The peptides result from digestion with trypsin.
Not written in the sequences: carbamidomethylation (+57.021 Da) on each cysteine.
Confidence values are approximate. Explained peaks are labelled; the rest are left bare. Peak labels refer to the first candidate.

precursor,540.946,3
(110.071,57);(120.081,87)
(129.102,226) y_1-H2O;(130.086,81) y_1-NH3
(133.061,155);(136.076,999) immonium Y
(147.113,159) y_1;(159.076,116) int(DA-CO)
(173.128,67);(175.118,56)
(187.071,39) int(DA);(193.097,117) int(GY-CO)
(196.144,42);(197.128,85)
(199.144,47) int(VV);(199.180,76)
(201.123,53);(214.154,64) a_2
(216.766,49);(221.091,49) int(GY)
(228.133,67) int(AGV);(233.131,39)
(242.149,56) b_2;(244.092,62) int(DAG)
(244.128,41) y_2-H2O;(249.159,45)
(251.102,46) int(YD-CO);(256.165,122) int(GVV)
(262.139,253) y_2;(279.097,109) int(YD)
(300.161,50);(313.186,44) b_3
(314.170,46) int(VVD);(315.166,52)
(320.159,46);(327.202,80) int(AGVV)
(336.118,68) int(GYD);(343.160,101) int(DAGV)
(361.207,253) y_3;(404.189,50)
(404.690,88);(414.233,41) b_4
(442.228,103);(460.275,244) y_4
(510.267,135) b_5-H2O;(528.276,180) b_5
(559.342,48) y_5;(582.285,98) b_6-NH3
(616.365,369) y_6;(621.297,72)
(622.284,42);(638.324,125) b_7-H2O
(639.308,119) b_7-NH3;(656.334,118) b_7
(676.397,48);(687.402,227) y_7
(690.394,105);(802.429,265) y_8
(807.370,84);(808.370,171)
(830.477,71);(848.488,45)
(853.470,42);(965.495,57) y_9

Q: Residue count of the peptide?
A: 16 residues long.

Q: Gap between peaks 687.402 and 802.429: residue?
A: Delta = 115.027; match: aspartate (D) (residue mass 115.027).

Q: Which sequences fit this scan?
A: QIATNAGYDAGVVVDK, probability 99%

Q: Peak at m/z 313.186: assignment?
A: The ion at m/z 313.186 is b_3, corresponding to the first 3 residues (QIA), charge 1+.

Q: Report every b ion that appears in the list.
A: b2, b3, b4, b5 and b7.